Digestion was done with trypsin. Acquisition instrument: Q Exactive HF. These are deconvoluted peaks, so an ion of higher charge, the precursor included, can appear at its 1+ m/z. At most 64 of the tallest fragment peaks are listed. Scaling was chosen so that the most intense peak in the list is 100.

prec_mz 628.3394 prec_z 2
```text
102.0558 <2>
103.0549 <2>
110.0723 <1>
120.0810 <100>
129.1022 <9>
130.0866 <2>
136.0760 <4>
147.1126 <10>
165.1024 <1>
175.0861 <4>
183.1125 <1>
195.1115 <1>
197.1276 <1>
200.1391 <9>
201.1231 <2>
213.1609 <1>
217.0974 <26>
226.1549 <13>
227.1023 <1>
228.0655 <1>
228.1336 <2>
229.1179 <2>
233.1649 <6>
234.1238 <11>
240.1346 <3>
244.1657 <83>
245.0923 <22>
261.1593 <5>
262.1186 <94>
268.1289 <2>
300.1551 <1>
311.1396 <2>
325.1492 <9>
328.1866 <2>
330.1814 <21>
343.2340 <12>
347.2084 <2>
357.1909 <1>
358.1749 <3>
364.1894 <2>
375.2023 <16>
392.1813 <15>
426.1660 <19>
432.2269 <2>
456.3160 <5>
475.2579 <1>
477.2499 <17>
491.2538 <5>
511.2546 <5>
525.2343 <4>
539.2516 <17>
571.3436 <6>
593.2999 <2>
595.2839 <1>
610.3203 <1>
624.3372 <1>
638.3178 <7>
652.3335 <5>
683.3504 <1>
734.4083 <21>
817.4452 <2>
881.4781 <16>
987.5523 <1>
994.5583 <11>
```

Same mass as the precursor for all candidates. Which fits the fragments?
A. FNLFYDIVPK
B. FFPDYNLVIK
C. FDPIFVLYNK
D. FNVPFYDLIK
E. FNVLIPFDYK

The answer is A. Matching b and y ions: 10 for A, 1 for B, 2 for C, 3 for D and 3 for E.

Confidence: near certain, 99%
Identified fragments:
120.0810: Imm-F
129.1022: y1-H2O+
130.0866: y1-NH3+
136.0760: Imm-Y
147.1126: y1+
197.1276: VP internal
200.1391: NL-CO internal
201.1231: DI-CO internal
213.1609: IV internal
226.1549: y2-H2O+
228.1336: NL internal
229.1179: DI internal
233.1649: LF-CO internal
234.1238: a2+
244.1657: y2+
245.0923: b2-NH3+
261.1593: LF internal
262.1186: b2+
311.1396: FY internal
328.1866: DIV internal
343.2340: y3+
347.2084: a3+
357.1909: b3-H2O+
358.1749: b3-NH3+
375.2023: b3+
392.1813: YDI internal
426.1660: FYD internal
456.3160: y4+
539.2516: LFYD internal
571.3436: y5+
734.4083: y6+
881.4781: y7+
994.5583: y8+